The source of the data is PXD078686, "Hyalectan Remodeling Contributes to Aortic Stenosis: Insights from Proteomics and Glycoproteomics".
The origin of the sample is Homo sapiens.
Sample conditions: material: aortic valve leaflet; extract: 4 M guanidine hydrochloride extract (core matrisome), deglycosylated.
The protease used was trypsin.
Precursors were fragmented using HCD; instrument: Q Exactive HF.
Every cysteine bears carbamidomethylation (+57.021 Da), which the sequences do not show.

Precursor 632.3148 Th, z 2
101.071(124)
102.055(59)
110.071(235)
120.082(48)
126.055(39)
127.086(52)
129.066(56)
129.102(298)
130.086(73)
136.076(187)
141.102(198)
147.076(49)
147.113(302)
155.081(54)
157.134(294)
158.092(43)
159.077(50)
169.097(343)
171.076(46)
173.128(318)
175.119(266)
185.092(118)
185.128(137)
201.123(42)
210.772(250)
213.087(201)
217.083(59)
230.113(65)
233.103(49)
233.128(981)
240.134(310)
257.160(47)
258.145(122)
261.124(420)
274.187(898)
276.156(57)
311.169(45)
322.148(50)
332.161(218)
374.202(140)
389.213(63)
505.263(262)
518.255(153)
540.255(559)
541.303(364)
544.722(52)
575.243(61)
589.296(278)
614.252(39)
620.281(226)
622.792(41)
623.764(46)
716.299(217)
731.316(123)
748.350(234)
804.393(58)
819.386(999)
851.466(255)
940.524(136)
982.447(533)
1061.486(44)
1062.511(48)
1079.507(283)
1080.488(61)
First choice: LAPYAQDTQEK, high, 99%
PTMs: none
Chemical formula: C55H86N14O20
Precursor mass error: +0.6 ppm
Intensity explained: 42%
Cleavages seen: 8 of 10
Protein match: Apolipoprotein A-IV (APOA4, P06727)
Residues: 223-233
Measured neutral mass: 1262.615 Da
Ions assigned: y7 at 819.386 | y9++ at 540.255 | y8 at 982.447 | y1 at 147.113 | y1-H2O at 129.102 | a2 at 157.134 | y9 at 1079.507 | y4 at 505.263 | y6 at 748.350 | y5 at 620.281 | int APY at 332.161 | Imm-Y at 136.076 | b2 at 185.128 | Imm-Q at 101.071 | y6-NH3 at 731.316 | y2-H2O at 258.145 | y1-NH3 at 130.086 | int PYAQD at 575.243 | Imm-E at 102.055 | y2 at 276.156 | y9-H2O at 1061.486